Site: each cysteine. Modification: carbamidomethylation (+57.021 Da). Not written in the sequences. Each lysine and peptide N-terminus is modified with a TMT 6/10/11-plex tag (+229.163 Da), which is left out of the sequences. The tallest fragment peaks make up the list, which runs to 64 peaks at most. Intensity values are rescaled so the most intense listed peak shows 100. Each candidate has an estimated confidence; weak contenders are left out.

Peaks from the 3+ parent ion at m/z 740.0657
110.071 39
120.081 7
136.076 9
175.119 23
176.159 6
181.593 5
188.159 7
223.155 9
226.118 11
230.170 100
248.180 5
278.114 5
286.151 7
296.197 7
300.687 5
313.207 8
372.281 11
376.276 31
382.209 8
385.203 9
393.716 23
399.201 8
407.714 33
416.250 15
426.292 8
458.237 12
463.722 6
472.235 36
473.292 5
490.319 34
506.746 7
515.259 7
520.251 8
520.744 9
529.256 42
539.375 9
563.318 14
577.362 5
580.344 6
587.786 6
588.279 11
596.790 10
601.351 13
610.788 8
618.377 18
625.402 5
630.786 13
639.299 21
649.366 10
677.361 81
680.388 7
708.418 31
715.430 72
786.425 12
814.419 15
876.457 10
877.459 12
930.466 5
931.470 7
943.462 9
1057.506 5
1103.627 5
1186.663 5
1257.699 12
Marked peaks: y1 376.276, y2 490.319, y3 618.377, y4 715.430, b1 416.250, b2 563.318, b3 677.361, b4 814.419, b4++ 407.714, b5 943.462, b5++ 472.235, b6 1057.506, b6++ 529.256, b7++ 610.788, b8++ 639.299, y2-NH3 473.292, y3-NH3 601.351, b4-NH3++ 399.201, b5-NH3++ 463.722, b6-H2O++ 520.251, b6-NH3++ 520.744, b8-NH3++ 630.786, a3 649.366, a4 786.425, int PQ 226.118, int NY 278.114, imm. H 110.071, imm. F 120.081, imm. Y 136.076, whole tag 230.170
Possible sequences: {"WFNHENYGLIPQNK": "very high, 99%"}
PTMs: only the fixed ones
Formula: C98[13C]8H154N24[15N]2O26
Theoretical neutral mass: 2217.1737 Da
Precursor error: +0.7 ppm
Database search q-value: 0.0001

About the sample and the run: Sample: Sus scrofa domesticus. Sample details: material: lung tissue; tmt mix: control and hydrogen sulfide inhalation lung samples; fraction: fraction 4. Protease for the digest: trypsin. Measured on Orbitrap Fusion Lumos (HCD).